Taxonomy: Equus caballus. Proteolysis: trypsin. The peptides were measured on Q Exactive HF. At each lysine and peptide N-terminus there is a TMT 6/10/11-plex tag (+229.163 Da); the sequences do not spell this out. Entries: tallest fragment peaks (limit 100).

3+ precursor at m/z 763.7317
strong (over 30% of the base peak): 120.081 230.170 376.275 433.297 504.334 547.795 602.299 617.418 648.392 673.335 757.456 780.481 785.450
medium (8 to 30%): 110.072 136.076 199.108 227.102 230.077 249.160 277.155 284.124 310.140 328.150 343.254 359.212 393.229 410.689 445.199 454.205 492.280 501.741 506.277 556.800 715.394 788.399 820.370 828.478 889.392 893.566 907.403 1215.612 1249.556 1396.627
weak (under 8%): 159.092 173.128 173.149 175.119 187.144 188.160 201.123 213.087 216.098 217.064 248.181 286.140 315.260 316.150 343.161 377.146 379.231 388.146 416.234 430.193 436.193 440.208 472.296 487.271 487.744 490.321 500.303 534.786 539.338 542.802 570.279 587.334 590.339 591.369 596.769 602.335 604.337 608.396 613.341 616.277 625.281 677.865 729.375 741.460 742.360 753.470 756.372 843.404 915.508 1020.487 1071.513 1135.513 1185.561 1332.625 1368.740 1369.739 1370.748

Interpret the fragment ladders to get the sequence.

The uncharged mass of the precursor at m/z 763.7317 (3+) is 2288.173 Da.

y series, reading in from the C-terminus, initial value water plus a proton (19.018):
y1 376.275: +357.257 = K(+229.16)
y2 433.297: +57.022 = G
y3 504.334: +71.037 = A
y4 617.418: +113.084 = L/I
y5 780.481: +163.063 = Y
y6 893.566: +113.085 = L/I
MH+ - last y ion: 1395.61 = a stretch of undetermined residues

We read the b series from the N-terminus, starting from a proton (1.007):
b 416.234: +415.227 = maybe W, or A + D, or E + G, after taking off the terminal +229.16; order not shown
b 487.271: +71.037 = A
b 602.299: +115.028 = D
b 673.335: +71.036 = A
b 820.370: +147.035 = M(+15.99)
b 907.403: +87.033 = S
b 1020.487: +113.084 = L/I
b 1135.513: +115.026 = D
b 1249.556: +114.043 = a mass that would fit N, or G + G
b 1396.627: +147.071 = F

Sequence with mass gaps: <415.227>ADAM[Oxidation]SLD<114.043>FLYLAGK. Each L may be isoleucine.

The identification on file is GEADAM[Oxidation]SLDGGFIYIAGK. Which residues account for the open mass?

Gap 415.227 -> [TMT6plex]-GE (415.227)
Gap 114.043 -> GG (114.043)
The peptide's calculated mass is 2288.176 Da.

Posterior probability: 99%
Peak identities: 376.275: y(1) +K, 433.297: y(2) +G, 504.334: y(3) +A, 617.418: y(4) +I, 780.481: y(5) +Y, 893.566: y(6) +I, 416.234: b(2) +GE, 487.271: b(3) +A, 602.299: b(4) +D, 673.335: b(5) +A, 820.370: b(6) +M[Oxidation], 907.403: b(7) +S, 1020.487: b(8) +L, 1135.513: b(9) +D, 1249.556: b(11) +GG, 1396.627: b(12) +F, 756.372: b(6)-CH4SO, 843.404: b(7)-CH4SO, 889.392: b(7)-H2O, 1071.513: b(9)-CH4SO, 1185.561: b(11)-CH4SO, 1332.625: b(12)-CH4SO, 173.128: int. SL-CO, 201.123: int. SL, 230.077: int. DGG, 249.160: int. IY-CO, 277.155: int. IY, 286.140: int. LDG, 316.150: int. SLD, 343.161: int. LDGG, 377.146: int. DGGF, 120.081: imm F, 136.076: imm Y, 230.170: cleaved tag